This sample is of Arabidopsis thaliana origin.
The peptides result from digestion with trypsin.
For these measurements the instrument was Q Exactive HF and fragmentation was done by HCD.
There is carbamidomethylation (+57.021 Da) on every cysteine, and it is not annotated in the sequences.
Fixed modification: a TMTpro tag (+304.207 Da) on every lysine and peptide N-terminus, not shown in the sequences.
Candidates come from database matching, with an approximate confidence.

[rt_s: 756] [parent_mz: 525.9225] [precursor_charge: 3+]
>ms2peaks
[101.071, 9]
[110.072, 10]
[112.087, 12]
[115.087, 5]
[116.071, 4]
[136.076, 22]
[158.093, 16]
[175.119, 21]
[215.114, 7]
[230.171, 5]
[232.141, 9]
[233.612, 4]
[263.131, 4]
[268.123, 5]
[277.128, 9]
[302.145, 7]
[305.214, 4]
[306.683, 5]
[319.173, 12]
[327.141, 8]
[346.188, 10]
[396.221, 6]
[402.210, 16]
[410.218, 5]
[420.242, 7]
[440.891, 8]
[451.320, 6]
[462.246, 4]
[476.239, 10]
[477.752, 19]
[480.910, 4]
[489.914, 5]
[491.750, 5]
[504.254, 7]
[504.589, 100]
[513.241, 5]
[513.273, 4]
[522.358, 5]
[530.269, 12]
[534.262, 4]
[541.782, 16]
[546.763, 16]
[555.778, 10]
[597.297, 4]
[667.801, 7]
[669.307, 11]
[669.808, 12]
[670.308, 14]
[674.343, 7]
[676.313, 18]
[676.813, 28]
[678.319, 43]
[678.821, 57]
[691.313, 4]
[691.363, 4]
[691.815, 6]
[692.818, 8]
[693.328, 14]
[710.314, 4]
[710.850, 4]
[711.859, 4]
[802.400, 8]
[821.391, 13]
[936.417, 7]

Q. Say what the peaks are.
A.
ion	m/z
Q immonium	101.071
R-NH3 immonium	112.087
Y immonium	136.076
y1-NH3	158.093
y1	175.119
y2-NH3	215.114
y2	232.141
y3-NH3	302.145
intact tag	305.214
y3	319.173
b3^2	346.188
y4-CH4SO	402.210
b4^2	410.218
b1	420.242
b5^2	491.750
prec-CH4SO^3	504.589
y5-CH4SO	530.269
b6^2	555.778
b3-NH3	674.343
b3	691.363
y6-CH4SO	693.328
b4-NH3	802.400
y7-CH4SO	821.391
y8-CH4SO	936.417

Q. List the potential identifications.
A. DRDQYQM(ox)SGR
Conf.: 99%
Also possible: none